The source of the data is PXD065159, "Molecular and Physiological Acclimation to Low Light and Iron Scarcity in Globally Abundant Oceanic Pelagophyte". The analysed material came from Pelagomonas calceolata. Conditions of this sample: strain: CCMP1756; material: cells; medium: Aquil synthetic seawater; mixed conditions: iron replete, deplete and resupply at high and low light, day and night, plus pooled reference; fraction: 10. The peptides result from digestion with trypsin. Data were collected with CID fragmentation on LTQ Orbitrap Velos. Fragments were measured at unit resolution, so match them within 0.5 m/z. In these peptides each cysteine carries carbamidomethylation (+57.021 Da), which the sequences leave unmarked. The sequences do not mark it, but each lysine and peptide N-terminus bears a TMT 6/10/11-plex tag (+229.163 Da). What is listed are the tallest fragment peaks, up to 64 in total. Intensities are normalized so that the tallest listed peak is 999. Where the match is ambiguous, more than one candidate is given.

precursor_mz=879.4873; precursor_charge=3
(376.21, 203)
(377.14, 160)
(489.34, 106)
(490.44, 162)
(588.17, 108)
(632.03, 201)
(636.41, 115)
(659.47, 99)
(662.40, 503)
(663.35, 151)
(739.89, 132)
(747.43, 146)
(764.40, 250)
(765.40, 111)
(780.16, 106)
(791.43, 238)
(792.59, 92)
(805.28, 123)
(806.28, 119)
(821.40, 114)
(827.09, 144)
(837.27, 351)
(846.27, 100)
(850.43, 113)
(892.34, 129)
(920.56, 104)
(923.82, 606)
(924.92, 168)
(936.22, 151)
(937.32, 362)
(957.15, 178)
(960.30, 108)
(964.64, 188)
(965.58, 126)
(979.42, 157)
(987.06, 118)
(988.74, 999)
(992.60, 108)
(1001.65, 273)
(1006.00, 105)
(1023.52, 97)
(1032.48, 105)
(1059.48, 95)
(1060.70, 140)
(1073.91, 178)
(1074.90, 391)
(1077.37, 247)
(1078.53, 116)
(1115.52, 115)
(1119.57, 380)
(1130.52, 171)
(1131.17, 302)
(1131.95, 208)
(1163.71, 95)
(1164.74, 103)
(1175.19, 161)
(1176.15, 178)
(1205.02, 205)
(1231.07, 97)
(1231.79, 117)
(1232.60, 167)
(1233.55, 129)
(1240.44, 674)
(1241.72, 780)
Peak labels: [(376.21, "y1"), (489.34, "y2"), (490.44, "b2"), (636.41, "y3"), (659.47, "b9++"), (662.40, "b4"), (663.35, "b4 M+1"), (747.43, "y4-NH3"), (764.40, "y4"), (765.40, "y4 M+1"), (780.16, "b11++"), (791.43, "b5"), (792.59, "b5 M+1"), (837.27, "b12++"), (920.56, "b6"), (923.82, "y13++"), (937.32, "b14++"), (964.64, "y6"), (965.58, "y6 M+1"), (1074.90, "b16++")]
Peptide call: FLGDEERLQIQNAEQFLK, probability 0.99
Theoretical neutral mass: 2635.4375 Da | Intensity explained: 34% | Backbone bonds with an ion: 11 of 17 | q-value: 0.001 | Source protein: DNA replication licensing factor MCM5 (PECAL_2P19130, A0A8J2SFB0) | Position in protein: 646-663 | Organism: Pelagomonas calceolata | Neutral mass: 2635.440 Da | Order not fixed by the main ion series: F1-L2, G3-D4, R7-Q9, I10-Q11, A13-E14